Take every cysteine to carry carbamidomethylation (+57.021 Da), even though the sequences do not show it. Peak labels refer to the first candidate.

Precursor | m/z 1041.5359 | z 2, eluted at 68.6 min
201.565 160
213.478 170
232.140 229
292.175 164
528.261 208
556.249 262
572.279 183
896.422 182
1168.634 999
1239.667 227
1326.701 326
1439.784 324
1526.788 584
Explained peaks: 232.14 -> y2+ +GR; 572.28 -> y5+ +QPD; 1168.63 -> y11+; 1239.67 -> y12+ +A; 1326.70 -> y13+ +S; 1439.78 -> y14+ +L; 556.25 -> b5+; 896.42 -> b9-H2O+
Potential peptides:
  VFDGHSLSAPTTVVVQPDGR - 90%
Modifications: none
Molecular formula: C91H144N26O30
Monoisotopic mass: 2081.0542 Da
Precursor mass error: +1.5 ppm
Bond coverage: 7 of 19
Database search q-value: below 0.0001

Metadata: Taxonomy: Microbacterium sp. Conditions of this sample: strain: Viu2A. Protease for the digest: trypsin. Data were collected on Q Exactive HF.